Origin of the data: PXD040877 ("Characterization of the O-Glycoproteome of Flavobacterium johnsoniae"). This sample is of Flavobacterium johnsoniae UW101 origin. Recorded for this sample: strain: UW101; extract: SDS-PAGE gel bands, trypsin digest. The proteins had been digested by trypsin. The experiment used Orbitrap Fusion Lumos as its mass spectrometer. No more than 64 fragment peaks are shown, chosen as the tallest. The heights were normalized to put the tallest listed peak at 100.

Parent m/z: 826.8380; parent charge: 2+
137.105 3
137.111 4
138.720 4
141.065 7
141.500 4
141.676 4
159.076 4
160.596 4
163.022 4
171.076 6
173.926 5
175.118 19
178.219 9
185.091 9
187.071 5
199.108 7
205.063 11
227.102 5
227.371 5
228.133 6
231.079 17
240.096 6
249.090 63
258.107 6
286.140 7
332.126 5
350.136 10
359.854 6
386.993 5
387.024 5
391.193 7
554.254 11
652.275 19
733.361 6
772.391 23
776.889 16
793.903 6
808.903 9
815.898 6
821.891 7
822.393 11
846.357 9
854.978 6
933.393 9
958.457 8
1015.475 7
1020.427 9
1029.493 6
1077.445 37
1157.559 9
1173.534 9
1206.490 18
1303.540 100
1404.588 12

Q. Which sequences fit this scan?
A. M(ox)TTPEGSSYEYTDR (near certain)

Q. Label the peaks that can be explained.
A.
159.076 → internal-EG-CO
175.118 → y1
185.091 → b2-CH4SO
187.071 → internal-EG
199.108 → internal-TP
227.102 → internal-PE
231.079 → b2-H2O
249.090 → b2
286.140 → b3-CH4SO
332.126 → b3-H2O
350.136 → b3
391.193 → y3
554.254 → y4
652.275 → y11++
846.357 → y6
933.393 → y7
1020.427 → y8
1077.445 → y9
1206.490 → y10
1303.540 → y11
1404.588 → y12

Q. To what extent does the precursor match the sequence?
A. Theoretical m/z 826.8409; mass error -3.5 ppm.

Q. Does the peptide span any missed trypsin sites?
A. None were missed.

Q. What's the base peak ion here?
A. m/z 1303.540 is due to y11, that is, the last 11 residues (PEGSSYEYTDR), charge 1+.